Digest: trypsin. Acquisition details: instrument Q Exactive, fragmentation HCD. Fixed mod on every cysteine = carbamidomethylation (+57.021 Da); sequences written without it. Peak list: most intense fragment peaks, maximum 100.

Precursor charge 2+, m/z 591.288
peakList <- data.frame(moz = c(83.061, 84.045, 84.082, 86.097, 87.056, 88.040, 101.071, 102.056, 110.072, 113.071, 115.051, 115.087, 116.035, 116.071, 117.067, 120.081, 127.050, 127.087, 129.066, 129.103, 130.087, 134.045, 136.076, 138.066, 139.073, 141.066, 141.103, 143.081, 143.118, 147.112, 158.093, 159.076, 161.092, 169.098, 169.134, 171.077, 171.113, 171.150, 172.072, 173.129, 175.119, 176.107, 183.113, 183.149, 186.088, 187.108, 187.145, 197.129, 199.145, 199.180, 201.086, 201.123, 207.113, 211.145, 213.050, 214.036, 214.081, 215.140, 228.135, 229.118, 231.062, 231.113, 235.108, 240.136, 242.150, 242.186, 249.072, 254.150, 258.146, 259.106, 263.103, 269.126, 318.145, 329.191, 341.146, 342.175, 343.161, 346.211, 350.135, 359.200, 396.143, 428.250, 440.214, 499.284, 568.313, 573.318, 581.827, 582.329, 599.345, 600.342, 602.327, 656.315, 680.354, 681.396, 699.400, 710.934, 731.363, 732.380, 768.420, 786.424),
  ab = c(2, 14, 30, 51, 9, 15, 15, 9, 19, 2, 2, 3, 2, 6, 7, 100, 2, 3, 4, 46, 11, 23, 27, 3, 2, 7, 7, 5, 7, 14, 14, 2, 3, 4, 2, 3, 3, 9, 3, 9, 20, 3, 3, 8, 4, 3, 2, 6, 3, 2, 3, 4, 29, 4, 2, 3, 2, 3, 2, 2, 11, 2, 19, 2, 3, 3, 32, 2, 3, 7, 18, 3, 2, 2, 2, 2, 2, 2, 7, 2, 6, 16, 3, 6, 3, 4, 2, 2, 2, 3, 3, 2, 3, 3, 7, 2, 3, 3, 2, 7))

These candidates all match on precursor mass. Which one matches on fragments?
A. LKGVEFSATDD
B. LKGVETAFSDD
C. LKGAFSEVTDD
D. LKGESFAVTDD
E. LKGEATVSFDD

Choose E, LKGEATVSFDD.

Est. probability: 0.99
Fragment ions: 120.081 imm(F), 86.097 imm(L/I), 249.072 y2, 84.082 imm(K-NH3), 134.045 y1, 428.250 b4, 88.040 imm(D), 84.045 imm(E-H2O), 231.062 y2-H2O, 102.056 imm(E), 350.135 int. SFD, 699.400 b7, 786.424 b8, 499.284 b5, 396.143 y3, 600.342 b6, 681.396 b7-H2O, 242.186 b2, 582.329 b6-H2O, 768.420 b8-H2O, 116.035 y1-H2O